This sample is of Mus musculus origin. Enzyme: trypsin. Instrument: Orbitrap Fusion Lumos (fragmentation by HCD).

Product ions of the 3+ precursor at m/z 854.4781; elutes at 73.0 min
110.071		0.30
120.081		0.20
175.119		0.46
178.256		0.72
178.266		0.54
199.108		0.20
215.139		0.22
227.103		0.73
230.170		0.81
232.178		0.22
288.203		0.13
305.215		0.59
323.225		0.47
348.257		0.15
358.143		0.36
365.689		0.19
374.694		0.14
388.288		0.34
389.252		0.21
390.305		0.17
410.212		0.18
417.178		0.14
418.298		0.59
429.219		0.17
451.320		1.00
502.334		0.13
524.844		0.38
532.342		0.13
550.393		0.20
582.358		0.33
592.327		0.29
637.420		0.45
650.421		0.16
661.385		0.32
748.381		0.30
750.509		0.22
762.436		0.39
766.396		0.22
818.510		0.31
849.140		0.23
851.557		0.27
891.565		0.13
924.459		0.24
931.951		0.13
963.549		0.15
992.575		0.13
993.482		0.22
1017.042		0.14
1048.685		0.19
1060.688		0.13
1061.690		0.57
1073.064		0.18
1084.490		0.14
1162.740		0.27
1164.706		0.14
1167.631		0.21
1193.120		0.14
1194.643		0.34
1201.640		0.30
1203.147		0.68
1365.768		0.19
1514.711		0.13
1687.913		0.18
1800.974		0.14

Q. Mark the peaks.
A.
175.119	y1 +R
288.203	y2 +I
389.252	y3 +T
502.334	y4 +I
1048.685	y6 +NK(tmtpro)
524.844	y6++
582.358	y7++ +D
1365.768	y9 +SD
418.298	b1 +(tmtpro)-L
532.342	b2 +N
661.385	b3 +E
762.436	b4 +T
390.305	a1
120.081	immonium F
305.215	whole tag

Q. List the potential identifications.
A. (tmtpro)-LNETLSSFSDDNK(tmtpro)ITIR
Posterior probability: 99%

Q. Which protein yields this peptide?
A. Ubiquitin carboxyl-terminal hydrolase 47 (Usp47, Q8BY87), residues 1098 to 1114.